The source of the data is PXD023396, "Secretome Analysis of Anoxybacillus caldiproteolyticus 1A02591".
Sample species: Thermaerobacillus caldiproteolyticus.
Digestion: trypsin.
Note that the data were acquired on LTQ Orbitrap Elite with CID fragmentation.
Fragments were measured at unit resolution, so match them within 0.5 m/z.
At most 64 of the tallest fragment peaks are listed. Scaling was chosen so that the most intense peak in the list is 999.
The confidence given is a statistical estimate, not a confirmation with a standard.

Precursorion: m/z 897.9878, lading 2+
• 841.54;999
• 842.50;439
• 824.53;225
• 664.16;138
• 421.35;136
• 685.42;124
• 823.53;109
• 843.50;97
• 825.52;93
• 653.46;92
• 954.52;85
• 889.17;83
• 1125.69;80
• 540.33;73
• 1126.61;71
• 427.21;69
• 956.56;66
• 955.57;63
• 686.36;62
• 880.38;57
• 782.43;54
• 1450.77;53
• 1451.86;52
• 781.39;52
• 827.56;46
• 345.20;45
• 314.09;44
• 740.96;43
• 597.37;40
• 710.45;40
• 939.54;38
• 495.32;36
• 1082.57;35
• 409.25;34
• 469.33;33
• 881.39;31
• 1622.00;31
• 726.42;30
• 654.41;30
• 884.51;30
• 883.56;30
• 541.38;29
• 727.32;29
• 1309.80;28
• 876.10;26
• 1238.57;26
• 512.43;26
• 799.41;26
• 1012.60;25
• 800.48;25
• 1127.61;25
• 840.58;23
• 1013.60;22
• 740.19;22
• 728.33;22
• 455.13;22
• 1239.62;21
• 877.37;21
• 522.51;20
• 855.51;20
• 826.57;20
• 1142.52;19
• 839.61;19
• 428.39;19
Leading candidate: LILEAIGEDPNREGLR, probability 99%
Modified residues: none
Molecular formula: C77H131N23O26
Theoretical neutral mass: 1793.9636 Da
Error: -1.4 ppm
Matched intensity: 65%
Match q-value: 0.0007
Species: Thermaerobacillus caldiproteolyticus
Annotated peaks:
- y3+, 345.20
- b4+, 469.33
- a5+, 512.43
- b5+, 540.33
- b5+ iso1, 541.38
- b6+, 653.46
- b6+ iso1, 654.41
- y12++, 664.16
- b7+, 710.45
- y6-H2O+, 726.42
- y7-H2O+, 823.53
- y7-NH3+, 824.53
- y7-NH3+ iso1, 825.52
- b8+, 839.61
- y7+, 841.54
- y7+ iso1, 842.50
- p-H2O++, 889.17
- y8-NH3+, 939.54
- b9+, 954.52
- b9+ iso1, 955.57
- y8+, 956.56
- y10+, 1142.52
- y11-NH3+, 1238.57
- y11-NH3+ iso1, 1239.62
- b13+, 1450.77
- b13+ iso1, 1451.86